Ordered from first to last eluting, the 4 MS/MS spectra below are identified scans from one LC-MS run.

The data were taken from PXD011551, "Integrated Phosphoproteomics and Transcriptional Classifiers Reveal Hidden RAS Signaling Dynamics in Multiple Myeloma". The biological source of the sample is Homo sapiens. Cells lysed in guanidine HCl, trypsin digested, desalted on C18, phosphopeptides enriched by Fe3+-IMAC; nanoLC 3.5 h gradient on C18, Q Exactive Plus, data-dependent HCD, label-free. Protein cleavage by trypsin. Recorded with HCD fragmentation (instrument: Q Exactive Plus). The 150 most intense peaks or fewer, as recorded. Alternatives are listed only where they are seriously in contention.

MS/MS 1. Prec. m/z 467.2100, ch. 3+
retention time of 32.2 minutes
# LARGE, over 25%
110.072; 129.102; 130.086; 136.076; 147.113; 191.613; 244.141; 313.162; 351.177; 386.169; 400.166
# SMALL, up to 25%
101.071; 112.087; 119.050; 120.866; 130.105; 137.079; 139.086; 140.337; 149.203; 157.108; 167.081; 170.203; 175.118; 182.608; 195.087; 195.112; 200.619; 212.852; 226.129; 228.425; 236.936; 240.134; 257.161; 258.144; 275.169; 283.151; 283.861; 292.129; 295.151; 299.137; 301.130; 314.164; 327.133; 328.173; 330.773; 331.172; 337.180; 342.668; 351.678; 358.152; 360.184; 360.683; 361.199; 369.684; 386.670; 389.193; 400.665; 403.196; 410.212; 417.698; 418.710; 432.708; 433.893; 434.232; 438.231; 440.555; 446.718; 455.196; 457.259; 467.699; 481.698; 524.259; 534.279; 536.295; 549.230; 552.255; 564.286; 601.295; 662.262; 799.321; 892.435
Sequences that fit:
1. RSS(ph)PPGHYYQK (high, 95%)
Matched peaks:
  101.071 immonium Q
  110.072 immonium H
  112.087 immonium R-NH3
  129.102 y1-H2O
  130.086 y1-NH3
  130.105 y1-H2O isotope
  136.076 immonium Y
  137.079 immonium Y isotope
  147.113 y1
  195.087 GH internal
  195.112 PP internal
  226.129 b2-H2O
  244.141 b2
  257.161 y2-H2O
  258.144 y2-NH3
  275.169 y2
  292.129 YQ internal
  299.137 YY-CO internal
  301.130 HY internal
  313.162 b3-H3PO4
  314.164 b3-H3PO4 isotope
  327.133 YY internal
  351.177 b7-H3PO4(2+)
  351.678 b7-H3PO4(2+) isotope
  358.152 GHY internal
  369.684 y5(2+)
  389.193 PPGH internal
  400.166 b7(2+)
  400.665 b7(2+) isotope
  410.212 b4-H3PO4
  432.708 b8-H3PO4(2+)
  438.231 y3
  446.718 y7(2+)
  481.698 b8(2+)
  552.255 PPGHY internal
  564.286 b6-H3PO4
  601.295 y4
  662.262 b6
  799.321 b7
  892.435 y7

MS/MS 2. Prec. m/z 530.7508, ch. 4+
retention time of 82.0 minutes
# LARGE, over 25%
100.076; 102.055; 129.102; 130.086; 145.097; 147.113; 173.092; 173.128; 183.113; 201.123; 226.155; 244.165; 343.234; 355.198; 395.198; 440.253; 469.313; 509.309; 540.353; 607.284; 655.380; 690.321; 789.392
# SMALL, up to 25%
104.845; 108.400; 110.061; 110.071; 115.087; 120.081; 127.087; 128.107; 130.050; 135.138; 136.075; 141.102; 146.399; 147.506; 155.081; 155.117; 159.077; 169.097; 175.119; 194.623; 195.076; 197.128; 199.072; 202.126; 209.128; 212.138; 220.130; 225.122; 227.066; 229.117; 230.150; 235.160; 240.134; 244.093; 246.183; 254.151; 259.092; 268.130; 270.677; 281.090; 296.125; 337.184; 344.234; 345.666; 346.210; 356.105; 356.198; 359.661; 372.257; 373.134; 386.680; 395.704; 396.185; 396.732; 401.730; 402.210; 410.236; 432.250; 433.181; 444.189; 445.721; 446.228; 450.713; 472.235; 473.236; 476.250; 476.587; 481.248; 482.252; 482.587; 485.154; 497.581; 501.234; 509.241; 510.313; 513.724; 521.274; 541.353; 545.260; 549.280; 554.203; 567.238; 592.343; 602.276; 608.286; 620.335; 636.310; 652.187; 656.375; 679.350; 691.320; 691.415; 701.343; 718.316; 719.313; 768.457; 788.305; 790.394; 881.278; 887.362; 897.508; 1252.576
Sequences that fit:
1. VTKNEEPS(ph)EEEIDAPKPK (very high, 98%)
Matched peaks:
  102.055 immonium E
  129.102 y1-H2O
  130.086 y1-NH3
  147.113 y1
  173.128 a2
  183.113 b2-H2O
  201.123 b2
  202.126 b2 isotope
  226.155 y2-H2O
  235.160 y4(2+)
  244.165 y2
  270.677 y5(2+)
  372.257 y3
  373.134 NEE internal
  440.253 y8-H2O(2+)
  469.313 y4
  473.236 TKNE internal
  540.353 y5
  541.353 y5 isotope
  652.187 PS(ph)EEE internal
  655.380 y6
  701.343 b6
  768.457 y7
  897.508 y8

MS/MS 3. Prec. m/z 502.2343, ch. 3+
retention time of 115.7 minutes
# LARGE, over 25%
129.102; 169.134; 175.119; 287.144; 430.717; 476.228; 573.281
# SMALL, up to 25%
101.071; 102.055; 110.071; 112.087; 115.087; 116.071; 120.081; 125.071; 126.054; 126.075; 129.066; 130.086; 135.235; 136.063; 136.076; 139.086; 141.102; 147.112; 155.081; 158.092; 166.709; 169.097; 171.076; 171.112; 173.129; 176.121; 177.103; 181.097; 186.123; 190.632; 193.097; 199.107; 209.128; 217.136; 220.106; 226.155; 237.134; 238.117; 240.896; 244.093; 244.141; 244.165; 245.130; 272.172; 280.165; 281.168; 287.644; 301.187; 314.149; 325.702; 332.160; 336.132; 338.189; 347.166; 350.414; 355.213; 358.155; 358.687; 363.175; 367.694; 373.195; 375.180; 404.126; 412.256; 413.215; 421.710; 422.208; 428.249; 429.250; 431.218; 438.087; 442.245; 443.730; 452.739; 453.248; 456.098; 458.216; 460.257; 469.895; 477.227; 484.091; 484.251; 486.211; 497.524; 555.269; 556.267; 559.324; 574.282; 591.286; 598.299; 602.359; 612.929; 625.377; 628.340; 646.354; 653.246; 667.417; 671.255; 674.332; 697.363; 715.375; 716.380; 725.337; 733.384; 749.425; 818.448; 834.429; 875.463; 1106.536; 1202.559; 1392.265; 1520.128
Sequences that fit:
1. KPFSVSSTPTMS(ph)R (high, 95%)
Matched peaks:
  112.087 immonium R-NH3
  120.081 immonium F
  158.092 y1-NH3
  171.112 TP-CO internal
  175.119 y1
  176.121 y1 isotope
  181.097 TP-H2O internal
  199.107 TP internal
  209.128 b2-NH3
  226.155 b2
  244.141 y2-H3PO4
  245.130 PF internal
  280.165 b5(2+)
  287.144 y5-H3PO4(2+)
  287.644 y5-H3PO4(2+) isotope
  314.149 PFS-H2O internal
  332.160 PFS internal
  336.132 y5(2+)
  355.213 b3-H2O
  358.687 b7-NH3(2+)
  375.180 y3-H3PO4
  442.245 b4-H2O
  460.257 b4
  476.228 y4-H3PO4
  477.227 y4-H3PO4 isotope
  559.324 b5
  573.281 y5-H3PO4
  574.282 y5-H3PO4 isotope
  591.286 y11-H3PO4(2+)
  628.340 b6-H2O
  646.354 b6
  653.246 y5-H2O
  671.255 y5
  674.332 y6-H3PO4
  715.375 b7-H2O
  716.380 b7-H2O isotope
  733.384 b7
  834.429 b8

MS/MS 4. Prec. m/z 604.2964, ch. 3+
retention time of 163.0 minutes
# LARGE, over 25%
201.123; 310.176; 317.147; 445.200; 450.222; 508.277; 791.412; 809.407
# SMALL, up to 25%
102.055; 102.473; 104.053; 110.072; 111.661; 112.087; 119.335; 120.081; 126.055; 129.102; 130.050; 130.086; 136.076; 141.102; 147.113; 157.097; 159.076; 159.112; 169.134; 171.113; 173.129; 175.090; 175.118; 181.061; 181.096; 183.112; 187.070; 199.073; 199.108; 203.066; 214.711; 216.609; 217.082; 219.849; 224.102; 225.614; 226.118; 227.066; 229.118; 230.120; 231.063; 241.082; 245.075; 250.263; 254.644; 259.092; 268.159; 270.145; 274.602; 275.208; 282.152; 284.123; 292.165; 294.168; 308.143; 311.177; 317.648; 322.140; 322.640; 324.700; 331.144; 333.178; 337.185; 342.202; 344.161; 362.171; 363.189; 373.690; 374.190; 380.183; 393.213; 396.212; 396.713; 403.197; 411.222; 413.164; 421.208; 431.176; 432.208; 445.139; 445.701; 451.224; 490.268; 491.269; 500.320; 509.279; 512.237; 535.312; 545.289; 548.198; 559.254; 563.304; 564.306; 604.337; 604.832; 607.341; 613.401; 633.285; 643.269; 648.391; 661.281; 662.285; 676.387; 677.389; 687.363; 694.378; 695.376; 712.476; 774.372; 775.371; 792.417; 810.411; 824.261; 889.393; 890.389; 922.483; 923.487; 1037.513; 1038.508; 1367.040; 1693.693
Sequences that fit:
1. RHS(ph)SLIDIDSVPTYK (high, 90%)
2. RHSS(ph)LIDIDSVPTYK (very low, 10%)
Same sequence; the site is what is uncertain.
Matched peaks for the first candidate:
  110.072 immonium H
  112.087 immonium R-NH3
  129.102 y1-H2O
  130.086 y1-NH3
  136.076 immonium Y
  147.113 y1
  171.113 PT-CO internal
  173.129 SL-CO internal
  181.096 PT-H2O internal
  183.112 SL-H2O internal
  199.108 PT internal
  201.123 SL internal
  203.066 DS internal
  225.614 b4-H3PO4(2+)
  226.118 b4-H3PO4(2+) isotope
  229.118 ID internal
  230.120 ID internal isotope
  254.644 y4(2+)
  274.602 b4(2+)
  282.152 b5-H3PO4(2+)
  292.165 y2-H2O
  294.168 b2
  310.176 y2
  311.177 y2 isotope
  322.140 b5-H2O(2+)
  322.640 b5-H2O(2+) isotope
  331.144 b5(2+)
  342.202 LID internal
  344.161 PTY-H2O internal
  362.171 PTY internal
  363.189 b3-H3PO4
  393.213 y3-H2O
  396.212 b7-H3PO4(2+)
  396.713 b7-H3PO4(2+) isotope
  411.222 y3
  431.176 DIDS internal
  445.200 b7(2+)
  445.701 b7(2+) isotope
  450.222 b4-H3PO4
  451.224 b4-H3PO4 isotope
  490.268 y4-H2O
  491.269 y4-H2O isotope
  508.277 y4
  509.279 y4 isotope
  548.198 b4
  559.254 b9(2+)
  563.304 b5-H3PO4
  564.306 b5-H3PO4 isotope
  607.341 y5
  633.285 a5
  643.269 b5-H2O
  661.281 b5
  662.285 b5 isotope
  676.387 b6-H3PO4
  677.389 b6-H3PO4 isotope
  694.378 y6
  695.376 y6 isotope
  774.372 b6
  775.371 b6 isotope
  791.412 b7-H3PO4
  792.417 b7-H3PO4 isotope
  809.407 y7
  810.411 y7 isotope
  889.393 b7
  890.389 b7 isotope
  922.483 y8
  923.487 y8 isotope
  1037.513 y9
  1038.508 y9 isotope